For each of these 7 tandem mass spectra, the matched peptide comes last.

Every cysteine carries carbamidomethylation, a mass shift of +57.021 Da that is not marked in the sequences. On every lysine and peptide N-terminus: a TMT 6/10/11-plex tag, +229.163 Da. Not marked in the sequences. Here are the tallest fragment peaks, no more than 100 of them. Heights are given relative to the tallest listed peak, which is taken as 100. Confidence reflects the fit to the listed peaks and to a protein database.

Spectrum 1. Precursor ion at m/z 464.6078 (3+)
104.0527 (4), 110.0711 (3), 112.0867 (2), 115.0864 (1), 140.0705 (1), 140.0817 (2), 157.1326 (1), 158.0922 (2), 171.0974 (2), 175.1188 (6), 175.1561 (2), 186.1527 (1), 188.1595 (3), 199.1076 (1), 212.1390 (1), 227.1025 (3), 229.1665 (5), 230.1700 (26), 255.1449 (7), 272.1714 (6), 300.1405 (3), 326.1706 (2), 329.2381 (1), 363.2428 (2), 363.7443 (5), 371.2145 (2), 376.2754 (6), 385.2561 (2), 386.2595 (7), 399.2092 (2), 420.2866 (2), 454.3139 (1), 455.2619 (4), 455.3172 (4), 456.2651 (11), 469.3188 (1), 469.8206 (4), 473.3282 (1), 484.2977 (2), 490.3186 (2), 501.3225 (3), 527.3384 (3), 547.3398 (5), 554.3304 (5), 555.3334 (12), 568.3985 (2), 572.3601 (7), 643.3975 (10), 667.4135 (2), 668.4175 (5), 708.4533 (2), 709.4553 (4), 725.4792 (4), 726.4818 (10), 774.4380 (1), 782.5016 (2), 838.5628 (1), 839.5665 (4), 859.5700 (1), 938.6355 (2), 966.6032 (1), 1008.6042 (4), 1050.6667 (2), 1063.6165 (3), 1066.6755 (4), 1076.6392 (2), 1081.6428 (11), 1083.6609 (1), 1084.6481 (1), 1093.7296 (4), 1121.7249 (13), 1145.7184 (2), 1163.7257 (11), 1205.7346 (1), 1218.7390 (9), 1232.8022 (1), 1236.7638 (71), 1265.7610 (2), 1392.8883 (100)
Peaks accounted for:
mz,ion
104.0527,immonium M
230.1700,cleaved tag
329.2381,b(1)
376.2754,y(1)
473.3282,a(3)
490.3186,y(2)
501.3225,b(3)
547.3398,y(3)
572.3601,b(4)
643.3975,b(5)
774.4380,b(6)
Suggested sequence: VTAAAMAGNK (90%)
Measured neutral mass: 1390.802 Da

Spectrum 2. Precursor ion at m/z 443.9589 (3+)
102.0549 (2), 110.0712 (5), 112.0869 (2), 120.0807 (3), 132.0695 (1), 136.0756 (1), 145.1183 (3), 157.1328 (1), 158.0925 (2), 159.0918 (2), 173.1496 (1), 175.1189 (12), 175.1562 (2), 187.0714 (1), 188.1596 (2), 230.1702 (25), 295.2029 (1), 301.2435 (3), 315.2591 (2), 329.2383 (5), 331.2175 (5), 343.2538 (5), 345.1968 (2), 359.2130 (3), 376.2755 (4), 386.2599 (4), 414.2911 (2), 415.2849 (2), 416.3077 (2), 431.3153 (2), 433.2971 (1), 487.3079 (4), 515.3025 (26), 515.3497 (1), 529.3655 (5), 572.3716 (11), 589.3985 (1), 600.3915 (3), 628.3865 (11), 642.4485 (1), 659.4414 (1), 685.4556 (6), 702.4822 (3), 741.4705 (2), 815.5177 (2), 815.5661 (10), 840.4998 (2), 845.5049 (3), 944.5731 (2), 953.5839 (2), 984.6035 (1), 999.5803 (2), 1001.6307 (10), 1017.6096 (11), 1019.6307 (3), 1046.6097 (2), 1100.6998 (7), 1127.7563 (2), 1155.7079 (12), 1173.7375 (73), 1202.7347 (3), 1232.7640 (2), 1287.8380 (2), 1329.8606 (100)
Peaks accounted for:
mz,ion
112.0869,immonium R-NH3
230.1702,cleaved tag
295.2029,y(3)++
301.2435,a(1)
329.2383,b(1)
376.2755,y(1)
515.3497,y(2)-NH3
572.3716,y(3)-NH3
589.3985,y(3)
600.3915,a(4)
628.3865,b(4)
685.4556,y(4)-NH3
702.4822,y(4)
741.4705,b(5)
984.6035,y(7)-NH3
1001.6307,y(7)
1329.8606,precursor
Suggested sequence: VLADLGRK (90%)
Measured neutral mass: 1328.855 Da

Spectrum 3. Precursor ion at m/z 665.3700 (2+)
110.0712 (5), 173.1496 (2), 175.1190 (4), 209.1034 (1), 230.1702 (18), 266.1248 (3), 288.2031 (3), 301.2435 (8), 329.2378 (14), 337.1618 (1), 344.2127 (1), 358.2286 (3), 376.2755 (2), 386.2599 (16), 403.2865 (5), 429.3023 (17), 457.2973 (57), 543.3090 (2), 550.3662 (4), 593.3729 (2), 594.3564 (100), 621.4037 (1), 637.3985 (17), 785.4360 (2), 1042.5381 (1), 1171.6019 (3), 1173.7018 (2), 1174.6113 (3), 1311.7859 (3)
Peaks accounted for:
mz,ion
175.1190,y(1)
230.1702,cleaved tag
288.2031,y(2)
344.2127,b(1)
543.3090,b(3)
785.4360,b(5)
1042.5381,b(7)
Suggested sequence: NQALEQELR (90%)
Measured neutral mass: 1328.725 Da

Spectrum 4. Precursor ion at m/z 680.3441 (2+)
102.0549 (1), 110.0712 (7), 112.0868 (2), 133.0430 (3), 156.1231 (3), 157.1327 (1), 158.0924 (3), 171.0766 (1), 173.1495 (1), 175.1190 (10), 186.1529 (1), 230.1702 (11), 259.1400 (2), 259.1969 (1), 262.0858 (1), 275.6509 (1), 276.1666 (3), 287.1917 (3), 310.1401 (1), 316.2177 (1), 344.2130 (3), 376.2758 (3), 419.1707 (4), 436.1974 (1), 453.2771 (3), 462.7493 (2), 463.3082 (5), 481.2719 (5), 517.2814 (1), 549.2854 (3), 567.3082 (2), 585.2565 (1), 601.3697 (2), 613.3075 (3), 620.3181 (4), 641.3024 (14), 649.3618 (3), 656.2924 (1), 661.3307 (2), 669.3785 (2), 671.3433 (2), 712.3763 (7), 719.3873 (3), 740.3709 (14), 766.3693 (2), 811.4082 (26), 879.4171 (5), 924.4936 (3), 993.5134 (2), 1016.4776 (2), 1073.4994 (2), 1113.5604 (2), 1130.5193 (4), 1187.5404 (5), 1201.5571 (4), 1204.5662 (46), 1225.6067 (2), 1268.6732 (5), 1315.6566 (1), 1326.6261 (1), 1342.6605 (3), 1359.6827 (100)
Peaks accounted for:
mz,ion
110.0712,immonium H
112.0868,immonium R-NH3
133.0430,immonium C(cam)
158.0924,y(1)-NH3
175.1190,y(1)
230.1702,cleaved tag
259.1400,y(2)-NH3
259.1969,a(1)
276.1666,y(2)
287.1917,b(1)
316.2177,a(2)
344.2130,b(2)
419.1707,y(3)-NH3
436.1974,y(3)
453.2771,a(3)
462.7493,b(7)++
481.2719,b(3)
549.2854,y(4)
613.3075,a(4)
620.3181,y(5)
641.3024,b(4)
671.3433,precursor-H2O++
712.3763,a(5)
719.3873,y(6)
740.3709,b(5)
811.4082,b(6)
879.4171,y(7)
924.4936,b(7)
1016.4776,y(8)
1073.4994,y(9)
1359.6827,precursor
Suggested sequence: GGHCVALCTR (99%)
Measured neutral mass: 1358.674 Da

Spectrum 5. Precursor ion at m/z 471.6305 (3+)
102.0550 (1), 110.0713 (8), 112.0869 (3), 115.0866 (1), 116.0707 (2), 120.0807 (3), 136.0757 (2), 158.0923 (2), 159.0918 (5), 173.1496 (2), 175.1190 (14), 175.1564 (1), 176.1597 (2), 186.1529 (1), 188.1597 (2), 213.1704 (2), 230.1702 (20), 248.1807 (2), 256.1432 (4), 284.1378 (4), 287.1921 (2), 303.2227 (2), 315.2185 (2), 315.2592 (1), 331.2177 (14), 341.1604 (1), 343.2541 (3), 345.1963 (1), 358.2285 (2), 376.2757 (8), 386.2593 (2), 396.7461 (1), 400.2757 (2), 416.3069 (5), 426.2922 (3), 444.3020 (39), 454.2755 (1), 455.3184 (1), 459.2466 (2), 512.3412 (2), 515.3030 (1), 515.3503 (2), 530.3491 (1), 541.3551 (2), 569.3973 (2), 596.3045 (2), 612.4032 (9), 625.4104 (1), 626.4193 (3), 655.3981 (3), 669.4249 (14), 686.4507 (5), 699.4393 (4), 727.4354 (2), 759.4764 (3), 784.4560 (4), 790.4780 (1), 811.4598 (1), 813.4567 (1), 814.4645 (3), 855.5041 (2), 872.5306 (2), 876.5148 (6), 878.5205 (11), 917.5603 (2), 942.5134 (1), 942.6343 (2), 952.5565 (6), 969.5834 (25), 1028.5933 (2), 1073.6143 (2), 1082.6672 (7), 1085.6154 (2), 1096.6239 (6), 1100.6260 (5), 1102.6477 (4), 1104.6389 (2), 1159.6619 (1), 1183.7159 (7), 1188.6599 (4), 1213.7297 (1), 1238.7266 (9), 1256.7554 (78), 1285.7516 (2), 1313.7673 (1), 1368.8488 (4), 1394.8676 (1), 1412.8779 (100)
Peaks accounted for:
mz,ion
112.0869,immonium R-NH3
158.0923,y(1)-NH3
159.0918,immonium W
175.1190,y(1)
230.1702,cleaved tag
303.2227,a(1)
315.2185,y(3)++
331.2177,b(1)
341.1604,PWG internal
416.3069,a(2)
426.2922,b(2)-H2O
444.3020,b(2)
512.3412,GPK internal
515.3503,y(2)-NH3
541.3551,b(3)
612.4032,y(3)-NH3
669.4249,y(4)-NH3
686.4507,y(4)
699.4393,a(4)
727.4354,b(4)
784.4560,b(5)
855.5041,y(5)-NH3
872.5306,y(5)
952.5565,y(6)-NH3
969.5834,y(6)
1082.6672,y(7)
1412.8779,precursor
Suggested sequence: TLPWGPKR (99%)
Measured neutral mass: 1411.870 Da

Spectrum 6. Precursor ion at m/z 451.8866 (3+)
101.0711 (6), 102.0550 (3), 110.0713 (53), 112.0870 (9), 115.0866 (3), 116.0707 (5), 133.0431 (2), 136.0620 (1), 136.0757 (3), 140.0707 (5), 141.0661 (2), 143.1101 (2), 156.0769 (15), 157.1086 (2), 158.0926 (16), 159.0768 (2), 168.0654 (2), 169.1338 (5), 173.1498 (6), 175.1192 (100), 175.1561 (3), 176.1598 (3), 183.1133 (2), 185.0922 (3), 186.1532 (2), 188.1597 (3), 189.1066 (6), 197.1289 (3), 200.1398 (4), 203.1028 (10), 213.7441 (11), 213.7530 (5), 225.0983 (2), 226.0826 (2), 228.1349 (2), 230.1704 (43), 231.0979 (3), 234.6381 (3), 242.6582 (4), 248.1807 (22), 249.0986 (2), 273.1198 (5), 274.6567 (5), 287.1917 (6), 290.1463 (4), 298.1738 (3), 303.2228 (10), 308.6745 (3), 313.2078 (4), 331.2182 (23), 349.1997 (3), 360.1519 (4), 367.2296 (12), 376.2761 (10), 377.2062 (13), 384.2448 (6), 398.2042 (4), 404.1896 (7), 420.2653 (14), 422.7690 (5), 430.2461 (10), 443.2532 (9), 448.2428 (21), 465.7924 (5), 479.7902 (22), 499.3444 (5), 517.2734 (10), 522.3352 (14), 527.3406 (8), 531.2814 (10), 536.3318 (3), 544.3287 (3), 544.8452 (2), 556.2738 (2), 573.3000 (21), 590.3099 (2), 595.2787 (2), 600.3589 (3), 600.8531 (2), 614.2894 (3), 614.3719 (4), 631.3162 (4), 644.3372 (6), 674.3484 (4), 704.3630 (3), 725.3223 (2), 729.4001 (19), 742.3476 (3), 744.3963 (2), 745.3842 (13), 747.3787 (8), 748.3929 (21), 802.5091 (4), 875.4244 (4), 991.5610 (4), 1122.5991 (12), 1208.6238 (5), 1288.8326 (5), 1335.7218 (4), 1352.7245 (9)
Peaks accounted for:
mz,ion
101.0711,immonium Q
112.0870,immonium R-NH3
157.1086,y(1)-H2O
158.0926,y(1)-NH3
175.1192,y(1)
230.1704,cleaved tag
273.1198,y(2)-NH3
290.1463,y(2)
377.2062,b(1)
384.2448,b(2)-CH4SO
404.1896,y(3)
448.2428,b(2)
517.2734,y(4)
531.2814,b(3)-CH4SO
595.2787,b(3)
614.2894,y(5)-NH3
631.3162,y(5)
742.3476,y(6)-NH3
Suggested sequence: M[+15.9949]AM[+15.9949]QNLNDR (99%)
Measured neutral mass: 1352.638 Da

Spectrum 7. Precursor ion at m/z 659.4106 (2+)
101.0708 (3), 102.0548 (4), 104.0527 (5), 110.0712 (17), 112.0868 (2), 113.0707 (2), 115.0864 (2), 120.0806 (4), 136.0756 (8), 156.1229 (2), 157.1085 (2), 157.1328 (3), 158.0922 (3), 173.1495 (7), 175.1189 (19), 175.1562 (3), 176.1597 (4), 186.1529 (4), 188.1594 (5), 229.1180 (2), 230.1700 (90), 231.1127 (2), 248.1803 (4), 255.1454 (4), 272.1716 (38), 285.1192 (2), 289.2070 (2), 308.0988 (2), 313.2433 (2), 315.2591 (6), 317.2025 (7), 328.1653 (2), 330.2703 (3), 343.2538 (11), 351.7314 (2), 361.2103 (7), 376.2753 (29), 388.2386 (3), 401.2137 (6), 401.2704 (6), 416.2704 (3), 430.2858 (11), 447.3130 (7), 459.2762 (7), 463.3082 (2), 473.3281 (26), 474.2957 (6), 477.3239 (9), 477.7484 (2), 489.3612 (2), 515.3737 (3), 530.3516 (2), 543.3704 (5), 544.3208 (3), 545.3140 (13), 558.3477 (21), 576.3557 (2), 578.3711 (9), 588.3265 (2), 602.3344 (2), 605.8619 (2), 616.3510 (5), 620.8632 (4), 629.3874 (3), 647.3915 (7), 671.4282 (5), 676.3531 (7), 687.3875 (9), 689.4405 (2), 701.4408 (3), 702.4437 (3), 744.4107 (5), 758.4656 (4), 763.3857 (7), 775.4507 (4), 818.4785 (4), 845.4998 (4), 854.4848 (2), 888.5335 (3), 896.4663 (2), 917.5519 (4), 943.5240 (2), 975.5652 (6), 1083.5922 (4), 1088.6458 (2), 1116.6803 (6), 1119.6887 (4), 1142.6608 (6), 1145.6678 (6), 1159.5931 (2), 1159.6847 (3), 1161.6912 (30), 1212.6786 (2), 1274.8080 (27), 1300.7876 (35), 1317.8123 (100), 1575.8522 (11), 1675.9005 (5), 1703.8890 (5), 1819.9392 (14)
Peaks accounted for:
mz,ion
101.0708,immonium Q
230.1700,cleaved tag
315.2591,a(1)
343.2538,b(1)
376.2753,y(1)
430.2858,b(2)
473.3281,y(2)
515.3737,a(3)
543.3704,b(3)
629.3874,y(4)-H2O
647.3915,y(4)
671.4282,b(4)
758.4656,b(5)
775.4507,y(5)
845.4998,b(6)
888.5335,y(6)
975.5652,y(7)
1317.8123,precursor
Suggested sequence: LSIQSSPK (99%)
Measured neutral mass: 1316.807 Da

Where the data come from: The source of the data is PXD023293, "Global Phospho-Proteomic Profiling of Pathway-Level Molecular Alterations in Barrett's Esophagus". Species: Homo sapiens. The proteins were cleaved with trypsin. Acquired on Q Exactive HF-X. Charge deconvolution was applied to those fragments whose charge was readable.